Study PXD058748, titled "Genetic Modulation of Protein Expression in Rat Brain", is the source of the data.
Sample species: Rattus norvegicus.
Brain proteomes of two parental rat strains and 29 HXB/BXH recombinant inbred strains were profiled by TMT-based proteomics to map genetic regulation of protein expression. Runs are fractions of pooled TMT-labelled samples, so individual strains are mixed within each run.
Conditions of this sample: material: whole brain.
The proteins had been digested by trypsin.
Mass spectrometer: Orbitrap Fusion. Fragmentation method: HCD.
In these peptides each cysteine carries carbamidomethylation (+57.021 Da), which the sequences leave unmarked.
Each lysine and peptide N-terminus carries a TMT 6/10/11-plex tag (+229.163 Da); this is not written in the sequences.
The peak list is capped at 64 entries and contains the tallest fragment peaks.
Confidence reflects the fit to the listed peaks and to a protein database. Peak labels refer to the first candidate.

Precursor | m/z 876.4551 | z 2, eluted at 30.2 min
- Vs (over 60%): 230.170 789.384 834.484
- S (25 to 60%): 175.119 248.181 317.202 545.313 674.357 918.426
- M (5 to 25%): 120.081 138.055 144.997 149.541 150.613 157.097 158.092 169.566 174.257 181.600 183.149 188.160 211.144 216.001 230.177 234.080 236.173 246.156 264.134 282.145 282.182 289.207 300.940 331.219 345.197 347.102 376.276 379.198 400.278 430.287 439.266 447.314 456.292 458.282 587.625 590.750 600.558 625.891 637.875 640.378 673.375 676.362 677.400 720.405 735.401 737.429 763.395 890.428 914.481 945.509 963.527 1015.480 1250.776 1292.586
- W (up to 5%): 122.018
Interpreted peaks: 175.119 [y1]; 246.156 [y2]; 456.292 [y4]; 640.378 [y6]; 737.429 [y7]; 834.484 [y8]; 963.527 [y9]; 317.202 [b1]; 430.287 [b2]; 545.313 [b3]; 674.357 [b4]; 789.384 [b5]; 918.426 [b6]; 1015.480 [b7]; 158.092 [y1-NH3]; 439.266 [y4-NH3]; 720.405 [y7-NH3]; 945.509 [y9-H2O]; 289.207 [a1]; 890.428 [a6]; 183.149 [internal PL-CO]; 211.144 [internal PL]; 264.134 [internal PPS-H2O]; 282.145 [internal PPS]; 282.182 [internal PLA]; 379.198 [internal PPPS]; 230.170 [intact tag]
Sequence: SLDEDEPPPSPLAR (confidence 99%)
PTMs: only the fixed ones | Calculated mass: 1750.8940 Da | Precursor mass error: +0.9 ppm | Share of listed intensity explained: 66% | Bond coverage: 11 of 13 | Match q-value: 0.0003 | Source protein: Sterile alpha motif domain-containing protein 14 (Samd14, Q5BJU3) | Location: 108-121 | Taxon: Rattus norvegicus | Precursor neutral mass: 1750.896 Da